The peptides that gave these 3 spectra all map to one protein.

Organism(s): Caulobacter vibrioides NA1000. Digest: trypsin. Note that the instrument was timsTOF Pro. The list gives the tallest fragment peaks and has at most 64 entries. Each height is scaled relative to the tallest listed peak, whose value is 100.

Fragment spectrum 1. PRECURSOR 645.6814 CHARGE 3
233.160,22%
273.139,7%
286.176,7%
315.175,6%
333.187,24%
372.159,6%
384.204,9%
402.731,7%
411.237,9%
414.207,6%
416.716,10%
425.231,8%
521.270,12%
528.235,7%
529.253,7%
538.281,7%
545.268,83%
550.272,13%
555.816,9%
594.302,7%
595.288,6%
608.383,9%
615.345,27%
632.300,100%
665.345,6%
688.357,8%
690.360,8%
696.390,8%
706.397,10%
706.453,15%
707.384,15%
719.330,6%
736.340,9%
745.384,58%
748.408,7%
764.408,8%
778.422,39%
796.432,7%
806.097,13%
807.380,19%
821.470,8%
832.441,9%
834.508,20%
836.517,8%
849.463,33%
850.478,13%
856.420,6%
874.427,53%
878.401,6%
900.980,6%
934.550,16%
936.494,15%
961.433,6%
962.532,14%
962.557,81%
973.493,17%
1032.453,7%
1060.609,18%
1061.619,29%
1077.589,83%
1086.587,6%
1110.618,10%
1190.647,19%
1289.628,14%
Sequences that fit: {"TLAHNGLAALVELSPDTGR": 0.99}
Fragment ions:
y5++: 273.139
b3: 286.176
y3-H2O: 315.175
y3: 333.187
b9-NH3++: 416.716
b9++: 425.231
y5-NH3: 528.235
y5: 545.268
b6: 594.302
y6: 632.300
b7-NH3: 690.360
b7: 707.384
y7: 745.384
b8: 778.422
b9-NH3: 832.441
b9: 849.463
y8-H2O: 856.420
y8: 874.427
a10: 934.550
b10: 962.532
y9: 973.493
b11: 1061.619
y10: 1086.587
b12: 1190.647

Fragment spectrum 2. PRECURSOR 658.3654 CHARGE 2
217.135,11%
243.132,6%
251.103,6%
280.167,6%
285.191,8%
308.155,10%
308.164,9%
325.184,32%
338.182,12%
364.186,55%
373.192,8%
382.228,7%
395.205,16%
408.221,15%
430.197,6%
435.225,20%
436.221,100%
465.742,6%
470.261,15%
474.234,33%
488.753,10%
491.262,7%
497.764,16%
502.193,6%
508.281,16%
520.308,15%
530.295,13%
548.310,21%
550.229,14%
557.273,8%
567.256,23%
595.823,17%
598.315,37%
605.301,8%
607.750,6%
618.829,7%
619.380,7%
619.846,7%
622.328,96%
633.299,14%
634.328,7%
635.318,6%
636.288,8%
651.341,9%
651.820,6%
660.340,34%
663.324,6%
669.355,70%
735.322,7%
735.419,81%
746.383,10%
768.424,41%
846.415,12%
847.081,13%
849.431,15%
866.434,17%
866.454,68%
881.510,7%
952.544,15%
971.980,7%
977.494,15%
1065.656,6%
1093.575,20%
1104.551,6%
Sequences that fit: {"SYLAIVAGAPEPK": 0.99}
Fragment ions:
b2: 251.103
b3: 364.186
b4: 435.225
y4: 470.261
b5-H2O: 530.295
b5: 548.310
y6: 598.315
y7-H2O: 651.341
y7: 669.355
y8: 768.424
y9: 881.510
y10: 952.544

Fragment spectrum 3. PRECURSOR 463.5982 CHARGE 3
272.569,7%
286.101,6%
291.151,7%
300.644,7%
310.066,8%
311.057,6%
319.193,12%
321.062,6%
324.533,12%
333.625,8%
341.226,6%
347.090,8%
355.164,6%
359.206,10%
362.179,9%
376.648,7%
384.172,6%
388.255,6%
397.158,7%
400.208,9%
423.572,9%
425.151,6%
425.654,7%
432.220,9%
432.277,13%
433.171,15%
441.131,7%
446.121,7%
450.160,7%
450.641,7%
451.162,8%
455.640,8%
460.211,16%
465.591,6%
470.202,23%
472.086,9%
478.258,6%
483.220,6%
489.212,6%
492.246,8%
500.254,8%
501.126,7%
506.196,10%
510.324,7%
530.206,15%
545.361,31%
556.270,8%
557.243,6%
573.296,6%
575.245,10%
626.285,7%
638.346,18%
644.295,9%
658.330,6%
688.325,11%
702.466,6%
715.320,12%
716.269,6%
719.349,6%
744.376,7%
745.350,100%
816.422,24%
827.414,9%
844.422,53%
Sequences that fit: {"LDRDTSGVILTAK": 0.99}
Fragment ions:
y3: 319.193
y4: 432.277
int RDTS: 460.211
b4-NH3: 483.220
b4: 500.254
y5: 545.361
y12++: 638.346
b6: 688.325
b7: 745.350
a8: 816.422
b8: 844.422

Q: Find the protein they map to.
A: Ribosomal large subunit pseudouridine synthase C (CCNA_01343, A0A0H3C7P0).

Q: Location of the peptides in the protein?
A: LDRDTSGVILTAK (85-97), SYLAIVAGAPEPK (117-129), TLAHNGLAALVELSPDTGR (167-185).

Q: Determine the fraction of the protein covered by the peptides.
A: Residues covered: 45; residues in the protein: 270; coverage: 17%.